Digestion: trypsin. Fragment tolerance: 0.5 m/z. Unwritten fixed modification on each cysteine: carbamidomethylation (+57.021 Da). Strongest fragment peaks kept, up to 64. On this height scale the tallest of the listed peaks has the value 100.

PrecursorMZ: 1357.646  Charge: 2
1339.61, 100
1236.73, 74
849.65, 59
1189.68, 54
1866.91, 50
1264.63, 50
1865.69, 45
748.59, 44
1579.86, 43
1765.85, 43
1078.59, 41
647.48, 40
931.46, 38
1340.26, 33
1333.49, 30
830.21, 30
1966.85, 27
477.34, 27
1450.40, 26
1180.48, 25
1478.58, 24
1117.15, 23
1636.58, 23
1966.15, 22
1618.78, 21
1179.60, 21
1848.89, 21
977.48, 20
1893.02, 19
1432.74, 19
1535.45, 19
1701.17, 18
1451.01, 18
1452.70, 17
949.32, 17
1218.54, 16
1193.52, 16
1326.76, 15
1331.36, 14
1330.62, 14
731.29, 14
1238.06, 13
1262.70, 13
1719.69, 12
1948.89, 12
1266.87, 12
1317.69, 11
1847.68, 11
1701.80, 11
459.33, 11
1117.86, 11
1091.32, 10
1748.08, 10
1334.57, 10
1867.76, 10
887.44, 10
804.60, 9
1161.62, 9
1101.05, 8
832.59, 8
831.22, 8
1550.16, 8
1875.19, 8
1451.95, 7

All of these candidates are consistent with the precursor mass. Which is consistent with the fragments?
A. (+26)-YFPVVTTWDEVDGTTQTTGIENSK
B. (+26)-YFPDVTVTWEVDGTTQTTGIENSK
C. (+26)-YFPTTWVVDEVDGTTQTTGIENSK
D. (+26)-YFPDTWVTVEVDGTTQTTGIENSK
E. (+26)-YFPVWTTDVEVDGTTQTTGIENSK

B = (+26)-YFPDVTVTWEVDGTTQTTGIENSK. A count of matched b and y ions gives 19 for A, 22 for B, 19 for C, 18 for D and 19 for E.

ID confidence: fairly confident, 85%
Annotated peaks:
* 459.33 = y4-H2O
* 477.34 = y4
* 647.48 = y6
* 731.29 = b6-H2O
* 748.59 = y7
* 832.59 = y8-NH3
* 849.65 = y8
* 931.46 = b8-H2O
* 949.32 = b8
* 977.48 = y9
* 1078.59 = y10
* 1161.62 = y11-H2O
* 1179.60 = y11
* 1189.68 = y22^2+
* 1218.54 = y12-H2O
* 1236.73 = y12
* 1264.63 = b10
* 1432.74 = y14-H2O
* 1478.58 = b12
* 1579.86 = y15
* 1618.78 = b14-H2O
* 1636.58 = b14
* 1719.69 = b15-H2O
* 1765.85 = y16
* 1848.89 = b16-NH3 or y17-H2O
* 1865.69 = b16
* 1866.91 = y17
* 1867.76 = y17 M+1
* 1948.89 = b17-H2O or y18-NH3
* 1966.15 = y18
* 1966.85 = b17